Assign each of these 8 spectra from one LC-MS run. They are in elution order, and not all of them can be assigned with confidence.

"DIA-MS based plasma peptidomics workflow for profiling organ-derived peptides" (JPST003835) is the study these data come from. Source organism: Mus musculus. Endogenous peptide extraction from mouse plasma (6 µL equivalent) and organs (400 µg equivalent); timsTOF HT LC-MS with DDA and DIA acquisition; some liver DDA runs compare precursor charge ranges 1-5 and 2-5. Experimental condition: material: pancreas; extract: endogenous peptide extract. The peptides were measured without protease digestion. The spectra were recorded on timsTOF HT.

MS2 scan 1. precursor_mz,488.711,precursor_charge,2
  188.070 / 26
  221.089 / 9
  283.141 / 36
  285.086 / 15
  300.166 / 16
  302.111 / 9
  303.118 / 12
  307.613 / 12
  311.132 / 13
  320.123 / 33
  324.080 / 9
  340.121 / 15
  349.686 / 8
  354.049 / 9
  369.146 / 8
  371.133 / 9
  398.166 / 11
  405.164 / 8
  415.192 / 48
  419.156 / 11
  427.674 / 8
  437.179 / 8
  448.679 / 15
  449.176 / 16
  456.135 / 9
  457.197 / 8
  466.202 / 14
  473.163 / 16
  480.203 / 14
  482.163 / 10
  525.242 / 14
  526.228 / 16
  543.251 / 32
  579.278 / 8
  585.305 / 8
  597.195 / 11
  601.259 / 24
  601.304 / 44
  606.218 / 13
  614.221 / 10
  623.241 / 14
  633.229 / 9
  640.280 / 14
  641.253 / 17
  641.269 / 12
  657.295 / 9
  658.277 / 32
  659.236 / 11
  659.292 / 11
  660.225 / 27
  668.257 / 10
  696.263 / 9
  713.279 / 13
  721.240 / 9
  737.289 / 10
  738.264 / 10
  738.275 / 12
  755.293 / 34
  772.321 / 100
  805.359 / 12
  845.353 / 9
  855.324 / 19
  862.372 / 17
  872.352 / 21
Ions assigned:
y2 +DW	320.123
y7	862.372
b3 +NGK	300.166
b4 +D	415.192
b5 +Q	543.251
b6 +N	657.295
b7 +D	772.321
y2-H2O	302.111
y5-H2O	659.236
y5-NH3	660.225
b3-NH3	283.141
b4-NH3	398.166
b5-H2O	525.242
b5-NH3	526.228
b7-NH3	755.293
internal DQND	473.163
Top hit: NGKDQNDW (confident)
Modifications: none
Calculated monoisotopic mass: 975.4046 Da
Share of listed intensity explained: 41%
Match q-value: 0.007

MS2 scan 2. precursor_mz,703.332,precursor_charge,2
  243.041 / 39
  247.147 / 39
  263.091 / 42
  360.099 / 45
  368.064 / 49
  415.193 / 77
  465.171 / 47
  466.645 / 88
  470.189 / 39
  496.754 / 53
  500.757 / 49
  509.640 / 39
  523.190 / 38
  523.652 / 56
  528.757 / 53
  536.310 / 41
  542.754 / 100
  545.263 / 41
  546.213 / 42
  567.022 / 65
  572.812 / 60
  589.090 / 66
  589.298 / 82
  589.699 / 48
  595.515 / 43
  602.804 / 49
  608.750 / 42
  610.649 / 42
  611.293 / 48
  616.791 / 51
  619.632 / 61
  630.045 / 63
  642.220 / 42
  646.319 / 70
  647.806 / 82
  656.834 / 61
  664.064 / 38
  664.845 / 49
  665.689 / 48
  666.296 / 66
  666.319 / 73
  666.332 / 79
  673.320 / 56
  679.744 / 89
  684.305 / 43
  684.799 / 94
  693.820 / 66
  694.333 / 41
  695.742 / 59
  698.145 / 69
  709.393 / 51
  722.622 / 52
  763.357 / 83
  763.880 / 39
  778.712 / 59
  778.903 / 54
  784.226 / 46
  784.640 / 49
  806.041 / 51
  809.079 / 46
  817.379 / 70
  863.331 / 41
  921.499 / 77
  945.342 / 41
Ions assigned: no ion series assigned
Top hit: unidentified

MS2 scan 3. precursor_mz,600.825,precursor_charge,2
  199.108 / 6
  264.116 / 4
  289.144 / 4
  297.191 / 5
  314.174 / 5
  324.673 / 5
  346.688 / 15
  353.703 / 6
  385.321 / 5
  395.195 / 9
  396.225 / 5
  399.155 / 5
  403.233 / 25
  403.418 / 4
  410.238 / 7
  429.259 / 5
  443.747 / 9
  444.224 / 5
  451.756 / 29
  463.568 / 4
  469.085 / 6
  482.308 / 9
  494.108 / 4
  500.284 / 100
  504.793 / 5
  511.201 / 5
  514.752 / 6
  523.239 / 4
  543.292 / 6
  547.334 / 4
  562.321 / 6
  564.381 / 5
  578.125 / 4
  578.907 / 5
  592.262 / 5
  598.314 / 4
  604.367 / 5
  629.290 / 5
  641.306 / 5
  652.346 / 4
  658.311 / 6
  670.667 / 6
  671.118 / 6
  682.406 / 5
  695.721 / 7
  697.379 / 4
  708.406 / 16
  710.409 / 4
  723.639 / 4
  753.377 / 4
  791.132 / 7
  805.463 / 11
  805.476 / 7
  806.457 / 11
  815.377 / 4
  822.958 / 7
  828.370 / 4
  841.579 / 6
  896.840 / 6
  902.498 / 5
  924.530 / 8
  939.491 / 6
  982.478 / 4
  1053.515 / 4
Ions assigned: no ion series assigned
Top hit: not identified

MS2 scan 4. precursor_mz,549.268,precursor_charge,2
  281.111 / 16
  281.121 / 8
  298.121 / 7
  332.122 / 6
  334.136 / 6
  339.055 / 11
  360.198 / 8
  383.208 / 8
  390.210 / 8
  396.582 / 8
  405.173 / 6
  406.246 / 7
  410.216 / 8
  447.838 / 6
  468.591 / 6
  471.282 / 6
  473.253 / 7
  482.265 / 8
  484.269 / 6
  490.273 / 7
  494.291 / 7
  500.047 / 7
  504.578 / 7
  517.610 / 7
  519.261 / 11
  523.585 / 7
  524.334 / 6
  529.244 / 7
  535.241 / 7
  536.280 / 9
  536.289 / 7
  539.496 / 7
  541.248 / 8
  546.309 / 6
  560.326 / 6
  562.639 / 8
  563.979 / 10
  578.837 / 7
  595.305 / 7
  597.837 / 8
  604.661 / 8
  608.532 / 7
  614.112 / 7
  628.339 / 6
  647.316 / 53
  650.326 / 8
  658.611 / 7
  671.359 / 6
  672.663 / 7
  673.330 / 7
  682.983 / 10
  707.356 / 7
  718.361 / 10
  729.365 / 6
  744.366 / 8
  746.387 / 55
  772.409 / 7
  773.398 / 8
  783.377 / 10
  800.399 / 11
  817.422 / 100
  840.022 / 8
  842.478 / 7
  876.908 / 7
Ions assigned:
y2 +FD	281.111
b3 +KNF	390.210
b4 +E	519.261
b5 +Q	647.316
b6 +V	746.387
b7 +A	817.422
y3-H2O	334.136
b6-NH3	729.365
b7-NH3	800.399
Top hit: KNFEQVAFD (fairly confident)
Modifications: none
Calculated monoisotopic mass: 1096.5189 Da
Share of listed intensity explained: 40%
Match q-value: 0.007
From protein: Protein disulfide-isomerase A2 (Pdia2, D3Z6P0)
Protein's organism: Mus musculus

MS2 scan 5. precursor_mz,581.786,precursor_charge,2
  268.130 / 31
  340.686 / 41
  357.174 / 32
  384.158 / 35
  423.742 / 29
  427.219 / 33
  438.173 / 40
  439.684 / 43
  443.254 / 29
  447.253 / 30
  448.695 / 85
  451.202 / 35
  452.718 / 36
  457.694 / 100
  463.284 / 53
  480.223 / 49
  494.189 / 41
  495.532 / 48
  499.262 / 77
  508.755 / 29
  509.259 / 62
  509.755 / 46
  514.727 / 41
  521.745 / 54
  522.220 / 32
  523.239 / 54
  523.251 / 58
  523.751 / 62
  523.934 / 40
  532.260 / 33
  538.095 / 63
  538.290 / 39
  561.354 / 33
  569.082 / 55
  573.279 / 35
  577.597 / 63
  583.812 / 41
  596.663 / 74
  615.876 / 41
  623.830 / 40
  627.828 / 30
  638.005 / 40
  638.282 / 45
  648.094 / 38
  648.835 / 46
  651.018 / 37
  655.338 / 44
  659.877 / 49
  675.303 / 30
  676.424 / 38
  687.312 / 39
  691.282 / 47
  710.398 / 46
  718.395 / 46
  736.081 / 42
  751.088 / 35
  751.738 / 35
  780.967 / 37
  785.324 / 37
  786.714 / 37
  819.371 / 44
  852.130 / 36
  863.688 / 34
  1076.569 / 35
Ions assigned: no ion series assigned
Top hit: unidentified

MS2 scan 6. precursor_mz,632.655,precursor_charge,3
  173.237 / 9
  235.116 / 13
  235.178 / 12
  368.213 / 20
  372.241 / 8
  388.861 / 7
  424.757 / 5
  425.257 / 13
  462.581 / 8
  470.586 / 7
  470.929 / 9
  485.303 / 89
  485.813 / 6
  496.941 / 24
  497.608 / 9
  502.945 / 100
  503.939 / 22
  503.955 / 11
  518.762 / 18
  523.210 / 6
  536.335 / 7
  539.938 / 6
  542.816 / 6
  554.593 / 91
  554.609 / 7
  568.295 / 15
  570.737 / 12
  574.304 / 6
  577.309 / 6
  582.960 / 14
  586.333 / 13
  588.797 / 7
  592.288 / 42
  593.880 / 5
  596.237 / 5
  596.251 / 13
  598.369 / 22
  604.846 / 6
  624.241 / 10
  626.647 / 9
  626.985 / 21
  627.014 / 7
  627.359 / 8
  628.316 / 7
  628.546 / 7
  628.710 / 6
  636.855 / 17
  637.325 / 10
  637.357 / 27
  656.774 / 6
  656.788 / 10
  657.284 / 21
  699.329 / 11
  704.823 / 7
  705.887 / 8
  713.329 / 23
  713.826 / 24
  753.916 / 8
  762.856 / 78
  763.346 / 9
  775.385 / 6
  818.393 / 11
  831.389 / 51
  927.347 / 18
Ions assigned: no ion series assigned
Top hit: unknown

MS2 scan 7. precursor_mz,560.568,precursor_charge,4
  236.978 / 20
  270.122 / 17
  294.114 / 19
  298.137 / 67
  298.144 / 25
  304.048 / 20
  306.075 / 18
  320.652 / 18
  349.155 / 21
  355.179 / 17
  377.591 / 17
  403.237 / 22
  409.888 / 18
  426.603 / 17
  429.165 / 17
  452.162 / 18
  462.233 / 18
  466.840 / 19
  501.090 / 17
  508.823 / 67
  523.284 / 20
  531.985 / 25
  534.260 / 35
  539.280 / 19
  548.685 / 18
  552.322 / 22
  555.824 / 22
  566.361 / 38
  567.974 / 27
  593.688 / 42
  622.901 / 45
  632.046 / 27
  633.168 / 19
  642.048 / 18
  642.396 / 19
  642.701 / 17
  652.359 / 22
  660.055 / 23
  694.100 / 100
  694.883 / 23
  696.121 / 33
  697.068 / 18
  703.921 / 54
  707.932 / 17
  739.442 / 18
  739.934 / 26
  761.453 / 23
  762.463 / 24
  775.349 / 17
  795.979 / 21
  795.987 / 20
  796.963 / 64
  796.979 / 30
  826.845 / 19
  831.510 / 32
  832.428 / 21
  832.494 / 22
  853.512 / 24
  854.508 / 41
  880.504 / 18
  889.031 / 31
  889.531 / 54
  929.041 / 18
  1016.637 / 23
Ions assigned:
y9 2+	566.361
y10 2+ +I	622.901
y12 2+ +NY	761.453
y13 2+ +A	796.963
y14 2+ +L	853.512
y15 2+ +A	889.031
y16 3+ +F	642.048
b5	534.260
b8 +LAN	832.428
y15-NH3 2+	880.504
b3-H2O	298.137
internal ANY	349.155
internal FALA	403.237
y15 2+ iso1	889.531
Top hit: DTVFALANYILFKGKWKKP (fairly confident)
Modifications: none
Calculated monoisotopic mass: 2238.2565 Da
Share of listed intensity explained: 28%
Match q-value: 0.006

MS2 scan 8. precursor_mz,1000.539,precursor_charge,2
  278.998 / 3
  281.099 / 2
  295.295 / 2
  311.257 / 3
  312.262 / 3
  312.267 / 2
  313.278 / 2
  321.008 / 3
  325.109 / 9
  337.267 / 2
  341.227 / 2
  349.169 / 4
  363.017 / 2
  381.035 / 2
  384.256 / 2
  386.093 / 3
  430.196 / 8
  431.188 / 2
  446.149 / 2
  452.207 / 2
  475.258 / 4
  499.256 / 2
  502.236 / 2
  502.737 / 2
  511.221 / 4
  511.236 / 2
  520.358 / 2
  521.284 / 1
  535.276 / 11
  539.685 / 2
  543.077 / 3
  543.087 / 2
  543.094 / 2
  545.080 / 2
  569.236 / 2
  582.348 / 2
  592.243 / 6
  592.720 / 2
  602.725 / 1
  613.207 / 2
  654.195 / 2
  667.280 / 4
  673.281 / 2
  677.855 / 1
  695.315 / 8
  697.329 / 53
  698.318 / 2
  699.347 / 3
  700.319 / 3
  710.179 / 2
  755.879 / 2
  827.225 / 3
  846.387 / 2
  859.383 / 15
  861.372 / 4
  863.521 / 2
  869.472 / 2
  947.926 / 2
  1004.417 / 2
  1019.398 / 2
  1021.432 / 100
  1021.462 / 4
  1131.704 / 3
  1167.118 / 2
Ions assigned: no ion series assigned
Top hit: no peptide assigned